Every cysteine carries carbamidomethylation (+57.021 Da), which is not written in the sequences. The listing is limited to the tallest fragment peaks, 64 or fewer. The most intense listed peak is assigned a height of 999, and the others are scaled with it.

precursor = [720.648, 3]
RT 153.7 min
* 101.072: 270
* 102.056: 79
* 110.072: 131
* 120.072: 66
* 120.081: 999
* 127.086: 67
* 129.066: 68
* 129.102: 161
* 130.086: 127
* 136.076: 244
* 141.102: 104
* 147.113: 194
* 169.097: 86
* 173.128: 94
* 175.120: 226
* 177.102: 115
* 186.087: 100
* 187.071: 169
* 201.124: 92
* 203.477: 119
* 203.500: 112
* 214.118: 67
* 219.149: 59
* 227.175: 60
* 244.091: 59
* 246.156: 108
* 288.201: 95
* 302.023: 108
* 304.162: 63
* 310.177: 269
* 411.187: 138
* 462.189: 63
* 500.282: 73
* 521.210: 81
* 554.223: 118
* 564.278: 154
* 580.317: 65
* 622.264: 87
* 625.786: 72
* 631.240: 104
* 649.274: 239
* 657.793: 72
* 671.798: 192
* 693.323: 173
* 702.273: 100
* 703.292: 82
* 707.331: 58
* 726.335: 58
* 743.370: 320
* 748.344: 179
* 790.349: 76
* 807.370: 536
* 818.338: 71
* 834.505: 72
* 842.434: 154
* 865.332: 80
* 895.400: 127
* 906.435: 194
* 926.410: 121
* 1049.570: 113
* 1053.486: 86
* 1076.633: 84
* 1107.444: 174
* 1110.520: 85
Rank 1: APEAW(diox)DYGQGFVNEEM(ox)IR
Confidence in the match: probable, 85%
PTMs: dioxidation on W5 and oxidation on M16; Formula: C94H134N24O33S; Calculated mass: 2158.9266 Da; Bonds covered: 11 of 17; Source protein: NADH-cytochrome b5 reductase 3 (CYB5R3, P00387); Species: Homo sapiens; Measured neutral mass: 2158.922 Da
Identified fragments: imm Q at 101.072, imm E at 102.056, imm F at 120.081, imm Y at 136.076, a2 at 141.102, b2 at 169.097, y1 at 175.120, y2 at 288.201, y4-CH4SO at 500.282, y4 at 564.278, internal-PEAW(diox)D at 631.240, y5 at 693.323, b6 at 702.273, y6-CH4SO at 743.370, y6-NH3 at 790.349, y6 at 807.370, y7-CH4SO at 842.434, b7 at 865.332, y7 at 906.435, y8 at 1053.486, b10 at 1107.444, y9 at 1110.520

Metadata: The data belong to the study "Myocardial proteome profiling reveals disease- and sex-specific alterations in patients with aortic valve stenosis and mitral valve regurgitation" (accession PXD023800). In terms of species, the sample is from Homo sapiens. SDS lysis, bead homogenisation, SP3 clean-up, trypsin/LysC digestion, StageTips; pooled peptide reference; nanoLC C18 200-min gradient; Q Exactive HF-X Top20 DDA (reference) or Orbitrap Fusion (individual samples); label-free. Proteins were proteolysed with trypsin. Dissociation method: HCD.